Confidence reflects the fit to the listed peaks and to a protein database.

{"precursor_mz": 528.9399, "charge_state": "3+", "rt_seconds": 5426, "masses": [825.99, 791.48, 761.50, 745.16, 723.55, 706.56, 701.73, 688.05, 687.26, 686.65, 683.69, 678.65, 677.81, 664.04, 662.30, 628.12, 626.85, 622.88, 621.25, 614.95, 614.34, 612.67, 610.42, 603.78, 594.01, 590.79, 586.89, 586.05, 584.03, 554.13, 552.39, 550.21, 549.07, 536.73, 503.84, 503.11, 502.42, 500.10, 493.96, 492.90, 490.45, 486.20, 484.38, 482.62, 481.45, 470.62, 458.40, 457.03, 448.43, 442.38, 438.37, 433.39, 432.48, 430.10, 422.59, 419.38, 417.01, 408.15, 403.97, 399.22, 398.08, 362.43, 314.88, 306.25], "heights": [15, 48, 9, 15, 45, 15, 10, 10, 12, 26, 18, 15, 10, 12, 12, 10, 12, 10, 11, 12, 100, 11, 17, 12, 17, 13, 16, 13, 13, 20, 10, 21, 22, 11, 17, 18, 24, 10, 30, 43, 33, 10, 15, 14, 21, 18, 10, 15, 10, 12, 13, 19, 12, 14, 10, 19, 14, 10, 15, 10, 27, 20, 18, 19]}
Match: LVDAPNLADGEAIMR (confidence 0.99)
Chemical formula: C67H113N19O23S; Theoretical neutral mass: 1583.7977 Da; Error: +0.1 ppm; Intensity explained: 20%; Bonds covered: 7 of 14; Protein match: DNA repair and recombination protein RadA (radA, Q48328); Taxon: Haloferax volcanii; Observed mass: 1583.798 Da; Order not shown by the fragments: L1-A4, P5-N6, D9-E11, M14-R15
Marked peaks:
* 306.25 = y2
* 362.43 = b7++
* 419.38 = y3
* 490.45 = y4
* 584.03 = b12++
* 594.01 = y11++
* 610.42 = b6
* 723.55 = b7
* 791.48 = y7

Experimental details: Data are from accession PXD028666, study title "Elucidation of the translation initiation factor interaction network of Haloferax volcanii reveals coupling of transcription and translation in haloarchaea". The material is from Haloferax volcanii. Experimental condition: material: cytoplasmic extract, nickel affinity eluate; extract: His6-tag co-affinity isolation, tryptic digest. Proteolysis: trypsin. The fragmentation method was CID, and the measurements were made on LTQ Orbitrap Velos. The fragment scans are low resolution (about ±0.5 m/z).